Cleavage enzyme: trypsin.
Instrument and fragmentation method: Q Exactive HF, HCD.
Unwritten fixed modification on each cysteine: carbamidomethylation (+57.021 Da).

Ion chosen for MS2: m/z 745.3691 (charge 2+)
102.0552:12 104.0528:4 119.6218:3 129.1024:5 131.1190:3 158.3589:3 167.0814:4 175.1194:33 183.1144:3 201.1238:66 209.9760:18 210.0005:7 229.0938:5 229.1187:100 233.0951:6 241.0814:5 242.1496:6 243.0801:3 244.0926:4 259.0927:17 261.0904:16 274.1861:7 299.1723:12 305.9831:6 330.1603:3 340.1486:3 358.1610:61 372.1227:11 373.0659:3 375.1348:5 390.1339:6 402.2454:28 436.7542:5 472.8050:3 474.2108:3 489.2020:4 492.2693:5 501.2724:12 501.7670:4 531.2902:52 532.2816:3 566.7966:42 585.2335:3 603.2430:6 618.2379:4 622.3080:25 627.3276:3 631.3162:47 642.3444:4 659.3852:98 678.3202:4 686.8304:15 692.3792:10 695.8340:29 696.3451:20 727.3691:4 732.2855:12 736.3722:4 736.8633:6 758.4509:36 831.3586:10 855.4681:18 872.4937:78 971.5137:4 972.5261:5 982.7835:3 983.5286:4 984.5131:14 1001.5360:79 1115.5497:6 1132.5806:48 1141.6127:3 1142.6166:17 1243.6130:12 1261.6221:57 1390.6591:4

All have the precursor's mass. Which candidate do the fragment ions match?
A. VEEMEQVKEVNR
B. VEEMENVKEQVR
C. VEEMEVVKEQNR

Selected: B, VEEMENVKEQVR. Looking at matched b and y ions, we get 15 for A, 22 for B and 15 for C.

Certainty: 0.99
Ions assigned: 102.0552 -> imm E, 104.0528 -> imm M, 175.1194 -> y1, 201.1238 -> a2, 229.1187 -> b2, 233.0951 -> EM-28 internal, 241.0814 -> EE-18 internal, 243.0801 -> EM-18 internal, 244.0926 -> EN internal, 259.0927 -> EE internal, 261.0904 -> EM internal, 274.1861 -> y2, 340.1486 -> b3-18, 358.1610 -> b3, 372.1227 -> EEM-18 internal, 375.1348 -> MEN internal, 390.1339 -> EEM internal, 402.2454 -> y3, 436.7542 -> y7^2, 489.2020 -> b4, 492.2693 -> y8-18^2, 501.2724 -> y8^2, 531.2902 -> y4, 566.7966 -> y9^2, 618.2379 -> b5, 622.3080 -> y10-18^2, 631.3162 -> y10^2, 659.3852 -> y5, 686.8304 -> y11-18^2, 695.8340 -> y11^2, 732.2855 -> b6, 736.3722 -> precursor-18^2, 736.8633 -> precursor-17^2, 758.4509 -> y6, 831.3586 -> b7, 855.4681 -> y7-17, 872.4937 -> y7, 983.5286 -> y8-18, 984.5131 -> y8-17, 1001.5360 -> y8, 1115.5497 -> y9-17, 1132.5806 -> y9, 1243.6130 -> y10-18, 1261.6221 -> y10, 1390.6591 -> y11